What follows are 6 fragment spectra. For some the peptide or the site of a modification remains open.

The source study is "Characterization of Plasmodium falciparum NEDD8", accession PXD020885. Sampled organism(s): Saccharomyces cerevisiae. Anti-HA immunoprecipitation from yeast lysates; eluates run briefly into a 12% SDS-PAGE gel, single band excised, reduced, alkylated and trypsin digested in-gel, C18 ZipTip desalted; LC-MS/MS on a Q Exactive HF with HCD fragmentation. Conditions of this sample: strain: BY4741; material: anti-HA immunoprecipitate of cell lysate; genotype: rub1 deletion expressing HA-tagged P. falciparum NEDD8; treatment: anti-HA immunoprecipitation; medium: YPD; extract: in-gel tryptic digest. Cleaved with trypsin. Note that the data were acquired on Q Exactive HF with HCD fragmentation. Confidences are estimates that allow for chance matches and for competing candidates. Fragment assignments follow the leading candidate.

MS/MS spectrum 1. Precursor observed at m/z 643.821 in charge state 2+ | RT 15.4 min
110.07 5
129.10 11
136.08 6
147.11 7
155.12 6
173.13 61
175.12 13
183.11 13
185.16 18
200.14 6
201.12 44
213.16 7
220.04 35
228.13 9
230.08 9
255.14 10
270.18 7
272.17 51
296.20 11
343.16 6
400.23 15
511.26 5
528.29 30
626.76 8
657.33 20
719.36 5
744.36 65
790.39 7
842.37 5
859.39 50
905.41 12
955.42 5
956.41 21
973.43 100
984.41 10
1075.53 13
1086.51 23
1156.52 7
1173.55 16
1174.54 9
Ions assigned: 175.12 is y1 | 272.17 is y2 | 400.23 is y3 | 528.29 is y4 | 657.33 is y5 | 744.36 is y6 | 859.39 is y7 | 973.43 is y8 | 1086.51 is y9 | 1173.55 is y10 | 201.12 is b2 | 255.14 is y2-NH3 | 511.26 is y4-NH3 | 842.37 is y7-NH3 | 955.42 is y8-H2O | 956.41 is y8-NH3 | 1156.52 is y10-NH3 | 183.11 is b2-H2O | 296.20 is b3-H2O | 173.13 is a2 | 200.14 is internal IN-CO | 228.13 is internal IN | 230.08 is internal ND | 343.16 is internal IND
Assignment: LSINDSEQQPR (0.99)
Elemental formula: C52H87N17O21
Calculated monoisotopic mass: 1285.6262 Da

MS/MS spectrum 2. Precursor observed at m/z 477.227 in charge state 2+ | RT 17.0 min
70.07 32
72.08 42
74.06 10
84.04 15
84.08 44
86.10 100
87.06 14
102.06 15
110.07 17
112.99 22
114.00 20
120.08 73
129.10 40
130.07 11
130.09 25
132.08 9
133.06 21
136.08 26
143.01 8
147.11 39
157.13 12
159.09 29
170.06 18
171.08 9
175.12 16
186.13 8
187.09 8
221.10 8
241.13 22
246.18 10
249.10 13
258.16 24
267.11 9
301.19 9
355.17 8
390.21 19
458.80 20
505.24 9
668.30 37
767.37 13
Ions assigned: 175.12 is y1 | 390.21 is y3 | 505.24 is y4 | 668.30 is y5 | 767.37 is y6 | 258.16 is a2 | 72.08 is V immonium | 74.06 is T immonium | 87.06 is N immonium | 136.08 is Y immonium | 159.09 is W immonium
Assignment: WVYDNTR (0.95)
Elemental formula: C43H60N12O13
Calculated monoisotopic mass: 952.4403 Da

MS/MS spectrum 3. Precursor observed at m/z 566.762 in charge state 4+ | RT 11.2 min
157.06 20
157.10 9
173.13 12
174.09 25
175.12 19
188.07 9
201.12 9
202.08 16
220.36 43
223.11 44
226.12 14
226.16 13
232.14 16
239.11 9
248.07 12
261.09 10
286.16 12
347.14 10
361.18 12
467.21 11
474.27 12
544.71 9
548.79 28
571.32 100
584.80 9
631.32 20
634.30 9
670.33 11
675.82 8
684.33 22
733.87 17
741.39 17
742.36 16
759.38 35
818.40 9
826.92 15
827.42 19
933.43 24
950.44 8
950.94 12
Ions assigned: 684.33 is y11 2+ | 733.87 is y12 2+ | 826.92 is y14 2+ | 950.44 is y16 2+ | 202.08 is b2 | 675.82 is y11-NH3 2+ | 818.40 is y14-NH3 2+ | 347.14 is b3-H2O | 174.09 is a2 | 827.42 is y14 2+ M+1 | 950.94 is y16 2+ M+1
Assignment: NSYSC(cam)SVVHE(cam)GLHNHHTTK (0.10) / NSYSC(cam)SVVHEGLHNH(cam)HTTK (0.10) / NSYSC(cam)SVVHEGLHNHH(cam)TTK (0.10) / NSYSC(cam)SVVHEGLH(cam)NHHTTK (0.05)

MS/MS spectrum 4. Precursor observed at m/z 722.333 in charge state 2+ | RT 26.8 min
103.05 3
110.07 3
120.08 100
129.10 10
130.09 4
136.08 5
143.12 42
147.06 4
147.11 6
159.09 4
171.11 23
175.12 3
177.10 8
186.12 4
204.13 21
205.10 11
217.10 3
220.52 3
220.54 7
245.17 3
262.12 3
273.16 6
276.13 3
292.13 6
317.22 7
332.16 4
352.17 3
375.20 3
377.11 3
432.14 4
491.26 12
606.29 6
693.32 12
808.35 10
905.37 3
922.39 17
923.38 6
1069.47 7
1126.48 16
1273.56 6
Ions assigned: 147.11 is y1 | 204.13 is y2 | 317.22 is y3 | 491.26 is y4 | 606.29 is y5 | 693.32 is y6 | 808.35 is y7 | 922.39 is y8 | 1069.47 is y9 | 1126.48 is y10 | 1273.56 is y11 | 171.11 is b2 | 375.20 is b4 | 129.10 is y1-H2O | 130.09 is y1-NH3 | 186.12 is y2-H2O | 905.37 is y8-NH3 | 143.12 is a2 | 177.10 is internal FG-CO | 205.10 is internal FG | 262.12 is internal FN | 352.17 is internal FGF | 377.11 is internal SDC(pam) | 432.14 is internal NDSD | 120.08 is F immonium
Assignment: AVFGFNDSDC(pam)IGK (0.90)
Elemental formula: C63H94N16O21S
Calculated monoisotopic mass: 1442.6500 Da

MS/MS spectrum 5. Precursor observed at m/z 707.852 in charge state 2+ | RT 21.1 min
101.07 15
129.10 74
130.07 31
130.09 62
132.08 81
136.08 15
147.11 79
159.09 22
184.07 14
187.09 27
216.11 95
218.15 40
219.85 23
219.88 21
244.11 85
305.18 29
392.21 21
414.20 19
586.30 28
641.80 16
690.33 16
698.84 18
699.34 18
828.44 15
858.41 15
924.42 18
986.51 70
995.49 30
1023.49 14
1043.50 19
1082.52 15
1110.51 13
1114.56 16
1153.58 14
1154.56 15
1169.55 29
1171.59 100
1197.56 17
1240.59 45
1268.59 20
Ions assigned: none made
Assignment: no reliable match

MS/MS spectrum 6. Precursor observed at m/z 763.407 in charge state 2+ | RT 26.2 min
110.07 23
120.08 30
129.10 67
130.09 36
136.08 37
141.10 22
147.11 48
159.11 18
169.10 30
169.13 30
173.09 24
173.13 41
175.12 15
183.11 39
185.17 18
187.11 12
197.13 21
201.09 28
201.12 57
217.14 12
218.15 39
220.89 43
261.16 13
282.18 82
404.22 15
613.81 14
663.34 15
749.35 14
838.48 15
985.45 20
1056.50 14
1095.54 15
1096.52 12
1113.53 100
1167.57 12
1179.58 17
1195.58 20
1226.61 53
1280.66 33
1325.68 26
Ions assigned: 147.11 is y1 | 218.15 is y2 | 663.34 is b5 | 129.10 is y1-H2O | 130.09 is y1-NH3 | 201.12 is y2-NH3 | 136.08 is Y immonium
Assignment: EYLRTSALLTC(cam)AK (0.30) / LSVQHEPPIIDQK with a sodium ion in place of a proton (+21.982 Da) (unlocalised) (0.10)